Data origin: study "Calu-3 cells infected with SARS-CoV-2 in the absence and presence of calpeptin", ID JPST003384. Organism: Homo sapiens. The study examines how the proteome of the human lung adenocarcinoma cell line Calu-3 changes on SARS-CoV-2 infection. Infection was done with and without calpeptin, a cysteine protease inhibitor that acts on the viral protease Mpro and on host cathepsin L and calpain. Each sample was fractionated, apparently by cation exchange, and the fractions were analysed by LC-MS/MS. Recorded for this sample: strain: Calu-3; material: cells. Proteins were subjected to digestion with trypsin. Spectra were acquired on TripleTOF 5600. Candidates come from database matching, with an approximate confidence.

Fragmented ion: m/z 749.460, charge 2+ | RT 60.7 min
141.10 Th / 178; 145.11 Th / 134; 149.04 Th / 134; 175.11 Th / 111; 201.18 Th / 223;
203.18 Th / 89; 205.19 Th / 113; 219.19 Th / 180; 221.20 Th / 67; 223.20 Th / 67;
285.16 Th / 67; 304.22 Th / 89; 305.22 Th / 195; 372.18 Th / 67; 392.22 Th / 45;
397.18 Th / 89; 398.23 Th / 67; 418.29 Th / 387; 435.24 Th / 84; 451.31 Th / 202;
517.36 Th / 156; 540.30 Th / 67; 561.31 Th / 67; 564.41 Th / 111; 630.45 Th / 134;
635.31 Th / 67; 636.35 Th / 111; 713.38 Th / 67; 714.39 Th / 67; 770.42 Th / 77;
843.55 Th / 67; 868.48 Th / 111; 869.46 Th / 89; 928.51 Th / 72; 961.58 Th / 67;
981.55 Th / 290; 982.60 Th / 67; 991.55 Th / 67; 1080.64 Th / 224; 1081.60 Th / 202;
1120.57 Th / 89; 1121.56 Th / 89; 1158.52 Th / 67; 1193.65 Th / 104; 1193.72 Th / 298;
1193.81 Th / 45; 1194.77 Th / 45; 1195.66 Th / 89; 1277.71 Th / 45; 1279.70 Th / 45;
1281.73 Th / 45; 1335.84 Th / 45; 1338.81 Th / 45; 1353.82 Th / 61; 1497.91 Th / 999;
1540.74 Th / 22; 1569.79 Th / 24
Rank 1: (+304.21)-LVLVNAVYFR
Confidence: good
Modified residues: an iTRAQ 8-plex tag on the N-terminus | Formula: C65[13C]7H116N17[15N]O16 | Theoretical neutral mass: 1496.9022 Da | Share of listed intensity explained: 29% | Bonds covered: 4 of 9 | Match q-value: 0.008 | Source protein: Serpin B6 (SERPINB6, P35237) | Order not shown by the fragments: V4-N5, A6-R10
Explained peaks: 1497.91 (precursor+), 981.55 (y8+), 1080.64 (y9+), 517.36 (b2+), 630.45 (b3+), 868.48 (y7+), 843.55 (b5+)